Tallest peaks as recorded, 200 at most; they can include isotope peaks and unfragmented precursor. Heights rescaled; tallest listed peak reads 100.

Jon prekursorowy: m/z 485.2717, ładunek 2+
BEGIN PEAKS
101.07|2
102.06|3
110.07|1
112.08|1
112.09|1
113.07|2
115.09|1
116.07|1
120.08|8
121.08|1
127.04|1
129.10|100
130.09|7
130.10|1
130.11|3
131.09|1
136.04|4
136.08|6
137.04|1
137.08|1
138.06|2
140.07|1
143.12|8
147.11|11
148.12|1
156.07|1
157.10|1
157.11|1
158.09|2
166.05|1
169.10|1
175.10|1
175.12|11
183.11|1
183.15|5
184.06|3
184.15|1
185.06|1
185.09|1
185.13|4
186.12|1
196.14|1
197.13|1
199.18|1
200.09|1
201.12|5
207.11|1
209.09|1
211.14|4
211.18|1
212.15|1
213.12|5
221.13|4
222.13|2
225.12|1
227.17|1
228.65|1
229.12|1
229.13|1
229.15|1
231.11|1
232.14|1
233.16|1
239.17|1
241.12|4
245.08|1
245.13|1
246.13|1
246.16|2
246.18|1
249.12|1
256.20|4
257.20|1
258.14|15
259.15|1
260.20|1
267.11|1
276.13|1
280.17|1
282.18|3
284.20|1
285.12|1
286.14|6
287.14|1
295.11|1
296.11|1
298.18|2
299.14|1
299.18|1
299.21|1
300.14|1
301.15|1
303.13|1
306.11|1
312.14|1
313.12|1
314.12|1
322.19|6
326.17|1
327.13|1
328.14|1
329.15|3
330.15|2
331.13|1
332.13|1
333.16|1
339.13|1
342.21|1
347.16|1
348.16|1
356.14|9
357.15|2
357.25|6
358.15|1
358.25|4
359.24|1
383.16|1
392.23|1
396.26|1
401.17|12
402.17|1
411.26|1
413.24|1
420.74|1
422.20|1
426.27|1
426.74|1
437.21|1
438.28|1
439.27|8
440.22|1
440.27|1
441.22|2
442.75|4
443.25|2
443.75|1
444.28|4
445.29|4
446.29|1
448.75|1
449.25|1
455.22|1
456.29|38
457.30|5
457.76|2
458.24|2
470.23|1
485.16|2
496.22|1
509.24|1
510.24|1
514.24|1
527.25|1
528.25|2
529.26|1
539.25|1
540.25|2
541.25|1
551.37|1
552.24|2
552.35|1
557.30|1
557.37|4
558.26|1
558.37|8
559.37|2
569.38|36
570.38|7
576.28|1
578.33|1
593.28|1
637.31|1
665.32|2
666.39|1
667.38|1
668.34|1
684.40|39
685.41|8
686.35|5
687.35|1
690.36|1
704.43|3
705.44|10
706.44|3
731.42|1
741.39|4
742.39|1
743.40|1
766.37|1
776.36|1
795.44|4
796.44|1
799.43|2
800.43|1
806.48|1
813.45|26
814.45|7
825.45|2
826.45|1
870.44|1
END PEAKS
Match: [+57.0215]-VEDIPLAR (confidence 0.90)
PTMs: carbamidomethylation on the N-terminus; Elemental formula: C42H72N12O14; Monoisotopic mass: 968.5291 Da; Mass error: -0.3 ppm; Matched intensity: 58%
Ion assignments:
102.06 → immonium E
112.09 → immonium R-17
129.10 → a1
130.11 → a1 M+1
157.10 → b1
157.11 → y1-18
158.09 → y1-17
175.12 → y1
183.15 → int IP-28
184.15 → int IP-28 M+1
185.13 → int LA
201.12 → int DI-28
211.14 → int IP
212.15 → int IP M+1
228.65 → y4^2
229.12 → int DI
229.13 → y2-17
229.15 → y4^2 M+1
245.08 → int ED
246.16 → y2
258.14 → a2
259.15 → a2 M+1
282.18 → int PLA
286.14 → b2
287.14 → b2 M+1
326.17 → int DIP
342.21 → y3-17
383.16 → b3-18
401.17 → b3
402.17 → b3 M+1
438.28 → y4-18
439.27 → y4-17
440.27 → y4-17 M+1
456.29 → y4
457.30 → y4 M+1
552.35 → y5-17
569.38 → y5
570.38 → y5 M+1
666.39 → y6-18
667.38 → y6-17
684.40 → y6
685.41 → y6 M+1
813.45 → y7
814.45 → y7 M+1

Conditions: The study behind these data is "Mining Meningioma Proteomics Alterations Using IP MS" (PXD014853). The sample was obtained from Homo sapiens. Proteins were subjected to digestion with trypsin. The instrument in this experiment was Q Exactive; ions were fragmented by HCD.